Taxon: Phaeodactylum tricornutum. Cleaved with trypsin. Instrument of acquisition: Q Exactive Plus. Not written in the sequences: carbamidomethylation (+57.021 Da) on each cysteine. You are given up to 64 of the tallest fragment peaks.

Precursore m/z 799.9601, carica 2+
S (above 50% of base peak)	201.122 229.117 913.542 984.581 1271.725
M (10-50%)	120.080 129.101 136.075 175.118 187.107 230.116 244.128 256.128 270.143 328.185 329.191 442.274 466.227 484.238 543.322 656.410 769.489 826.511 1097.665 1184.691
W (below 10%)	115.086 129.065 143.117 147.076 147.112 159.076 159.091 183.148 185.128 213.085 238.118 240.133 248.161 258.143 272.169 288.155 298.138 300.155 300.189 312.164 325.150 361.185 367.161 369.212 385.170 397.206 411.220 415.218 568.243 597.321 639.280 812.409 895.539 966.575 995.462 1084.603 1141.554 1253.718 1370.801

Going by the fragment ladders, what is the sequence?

The precursor ion (m/z 799.9601, charge 2+) has a neutral mass of 1597.906 Da.

Start at 19.018 (water plus a proton) and follow the y series from the C-terminus:
y1 175.118: +156.100 = R
y2 272.169: +97.051 = P
y3 329.191: +57.022 = G
y4 442.274: +113.083 = L/I
y5 543.322: +101.048 = T
y6 656.410: +113.088 = L/I
y7 769.489: +113.079 = L/I
y8 826.511: +57.022 = G
y9 913.542: +87.031 = S
y10 984.581: +71.039 = A
y11 1097.665: +113.084 = L/I
y12 1184.691: +87.026 = S
y13 1271.725: +87.034 = S
y14 1370.801: +99.076 = V
Whole peptide (MH+) minus the last y ion: 228.11 = tentatively D + L/I, or E + V, or M + P, order unknown

The b ladder begins at 1.007 (a proton) and is read from the N-terminus:
b2 229.117: +228.110 = tentatively D + L/I, or E + V, or M + P, order unknown
b3 328.185: +99.068 = V
b4 415.218: +87.033 = S

From these steps alone: [gap 228.110]VSSLASGLLTLGPR. Each L may be isoleucine.

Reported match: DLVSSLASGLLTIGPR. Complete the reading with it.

228.110 = DL (calculated 228.111)
Whole peptide: calculated 1597.904 Da, measured 1597.906.

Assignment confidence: 0.99
Peaks accounted for: 984.581 -> y10, 229.117 -> b2, 913.542 -> y9, 1271.725 -> y13, 201.122 -> a2, 826.511 -> y8, 329.191 -> y3, 328.185 -> b3, 543.322 -> y5, 1184.691 -> y12, 1097.665 -> y11, 656.410 -> y6, 175.118 -> y1, 187.107 -> VS internal, 270.143 -> SSL-H2O internal, 769.489 -> y7, 442.274 -> y4, 484.238 -> b5-H2O, 272.169 -> y2, 240.133 -> SGL-H2O internal, 597.321 -> b6-H2O, 397.206 -> b4-H2O, 415.218 -> b4, 895.539 -> y9-H2O, 185.128 -> LA internal, 159.076 -> AS internal, 966.575 -> y10-H2O, 300.189 -> a3, 312.164 -> y3-NH3, 258.143 -> SGL internal, 369.212 -> TIGP internal, 812.409 -> b9-H2O, 1253.718 -> y13-H2O, 288.155 -> SSL internal, 1370.801 -> y14